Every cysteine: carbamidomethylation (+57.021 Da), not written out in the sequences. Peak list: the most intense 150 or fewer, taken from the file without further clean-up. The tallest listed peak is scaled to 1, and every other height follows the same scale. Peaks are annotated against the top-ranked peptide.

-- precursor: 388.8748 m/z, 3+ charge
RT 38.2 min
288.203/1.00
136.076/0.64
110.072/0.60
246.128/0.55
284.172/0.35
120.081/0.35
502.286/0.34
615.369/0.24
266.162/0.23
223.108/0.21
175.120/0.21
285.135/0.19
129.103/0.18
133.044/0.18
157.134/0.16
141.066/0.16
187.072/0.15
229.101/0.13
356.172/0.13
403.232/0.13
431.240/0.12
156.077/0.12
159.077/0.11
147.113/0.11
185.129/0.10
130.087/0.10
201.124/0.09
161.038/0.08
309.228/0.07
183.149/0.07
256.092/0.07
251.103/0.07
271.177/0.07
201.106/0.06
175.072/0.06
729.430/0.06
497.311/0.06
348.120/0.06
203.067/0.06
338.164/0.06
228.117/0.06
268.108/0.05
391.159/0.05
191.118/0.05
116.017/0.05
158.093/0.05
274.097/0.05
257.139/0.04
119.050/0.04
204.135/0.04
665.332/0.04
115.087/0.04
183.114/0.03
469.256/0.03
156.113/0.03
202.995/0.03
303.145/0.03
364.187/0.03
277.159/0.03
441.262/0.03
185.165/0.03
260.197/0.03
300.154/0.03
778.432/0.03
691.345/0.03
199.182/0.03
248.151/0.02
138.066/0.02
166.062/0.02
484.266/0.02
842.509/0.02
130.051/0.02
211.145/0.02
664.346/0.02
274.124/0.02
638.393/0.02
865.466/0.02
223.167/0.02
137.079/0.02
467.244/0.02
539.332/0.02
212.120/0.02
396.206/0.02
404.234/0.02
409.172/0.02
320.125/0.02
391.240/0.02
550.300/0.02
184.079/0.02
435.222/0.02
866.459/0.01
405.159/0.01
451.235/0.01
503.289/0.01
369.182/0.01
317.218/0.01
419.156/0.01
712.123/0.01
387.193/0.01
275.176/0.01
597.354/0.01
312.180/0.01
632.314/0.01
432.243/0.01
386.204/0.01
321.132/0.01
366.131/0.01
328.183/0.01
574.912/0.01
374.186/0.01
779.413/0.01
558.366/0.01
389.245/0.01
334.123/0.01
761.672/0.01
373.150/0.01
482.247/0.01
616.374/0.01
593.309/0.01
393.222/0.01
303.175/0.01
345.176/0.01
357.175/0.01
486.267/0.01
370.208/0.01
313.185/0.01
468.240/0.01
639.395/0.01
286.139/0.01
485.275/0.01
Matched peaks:
147.113 → y(1)
284.172 → y(2)
431.240 → y(3)
502.286 → y(4)
615.369 → y(5)
778.432 → y(6)
865.466 → y(7)
185.129 → b(2)
300.154 → b(3)
387.193 → b(4)
129.103 → y(1)-H2O
130.087 → y(1)-NH3
266.162 → y(2)-H2O
484.266 → y(4)-H2O
369.182 → b(4)-H2O
157.134 → a(2)
348.120 → internal-DSY-H2O
356.172 → internal-AFH
364.187 → internal-SYL
366.131 → internal-DSY
469.256 → internal-LAFH
110.072 → imm(H)
120.081 → imm(F)
136.076 → imm(Y)
137.079 → imm(Y)+i
357.175 → internal-AFH+i
432.243 → y(3)+i
503.289 → y(4)+i
616.374 → y(5)+i
Hits:
  IADSYLAFHK, probability 0.99
Mods: none
Elemental formula: C55H81N13O15
Precursor error: +4.3 ppm
Share of listed intensity explained: 42%
Cleavages seen: 8 of 9
Protein match: Hemerythrin-like domain-containing protein (HMPREF9195_01117, A0AA87NMS1)
Residues: 84-93
Observed mass: 1163.603 Da

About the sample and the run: For digestion, trypsin was used. The measurements were made on Q Exactive.